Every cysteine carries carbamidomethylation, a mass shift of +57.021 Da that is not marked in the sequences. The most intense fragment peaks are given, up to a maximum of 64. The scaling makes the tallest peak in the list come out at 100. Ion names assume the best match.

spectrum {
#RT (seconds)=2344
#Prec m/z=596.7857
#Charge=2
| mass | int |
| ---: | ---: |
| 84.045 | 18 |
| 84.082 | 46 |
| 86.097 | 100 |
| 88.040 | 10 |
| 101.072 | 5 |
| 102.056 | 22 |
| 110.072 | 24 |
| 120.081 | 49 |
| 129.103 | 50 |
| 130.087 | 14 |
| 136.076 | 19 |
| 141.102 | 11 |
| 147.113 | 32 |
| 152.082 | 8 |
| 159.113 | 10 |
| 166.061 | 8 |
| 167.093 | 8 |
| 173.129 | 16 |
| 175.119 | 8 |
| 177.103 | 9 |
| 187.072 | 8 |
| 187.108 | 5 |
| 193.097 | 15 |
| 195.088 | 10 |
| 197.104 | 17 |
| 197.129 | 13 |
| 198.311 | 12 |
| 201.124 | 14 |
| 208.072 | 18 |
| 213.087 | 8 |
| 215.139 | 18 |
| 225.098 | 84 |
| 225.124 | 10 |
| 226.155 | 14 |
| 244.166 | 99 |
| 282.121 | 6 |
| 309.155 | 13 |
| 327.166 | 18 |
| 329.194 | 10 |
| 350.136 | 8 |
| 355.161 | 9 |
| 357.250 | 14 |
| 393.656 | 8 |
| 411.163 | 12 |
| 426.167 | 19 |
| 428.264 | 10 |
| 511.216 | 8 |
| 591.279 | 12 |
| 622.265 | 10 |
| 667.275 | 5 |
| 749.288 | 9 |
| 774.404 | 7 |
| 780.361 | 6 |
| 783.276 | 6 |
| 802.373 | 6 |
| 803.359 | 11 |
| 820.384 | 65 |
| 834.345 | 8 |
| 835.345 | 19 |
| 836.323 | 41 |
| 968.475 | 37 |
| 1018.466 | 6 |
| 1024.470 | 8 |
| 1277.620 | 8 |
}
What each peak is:
| m/z | ion |
|---|---|
| 147.113 | y1 +K |
| 244.166 | y2 +P |
| 357.250 | y3 +L |
| 968.475 | y8 |
| 225.098 | b2 +SH |
| 282.121 | b3 +G |
| 411.163 | b4 +E |
| 836.323 | b7 +YFD |
| 129.103 | y1-H2O |
| 130.087 | y1-NH3 |
| 226.155 | y2-H2O |
| 197.104 | a2 |
| 167.093 | internal HG-CO |
| 187.072 | internal GE |
| 195.088 | internal HG |
| 350.136 | internal GEY |
| 426.167 | internal YFD |
| 84.045 | imm(E-H2O) |
| 84.082 | imm(K-NH3) |
| 86.097 | imm(L/I) |
| 88.040 | imm(D) |
| 102.056 | imm(E) |
| 110.072 | imm(H) |
| 120.081 | imm(F) |
| 136.076 | imm(Y) |
Putative IDs:
1. SHGEYFDLPK - very high, 99%
Chemical formula: C55H77N13O17
Explained intensity: 63%
Bonds covered: 6 of 9
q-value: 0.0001
Organism: Schistosoma mansoni
Order not shown by the fragments: S1-H2, Y5-D7

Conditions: The sample analysed here came from Schistosoma mansoni. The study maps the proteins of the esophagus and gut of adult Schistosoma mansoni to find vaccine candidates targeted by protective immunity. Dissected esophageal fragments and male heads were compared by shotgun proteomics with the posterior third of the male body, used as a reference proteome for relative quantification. Experimental condition: material: esophageal fragment; time: adult, 45 days after mouse infection. Protease used: trypsin.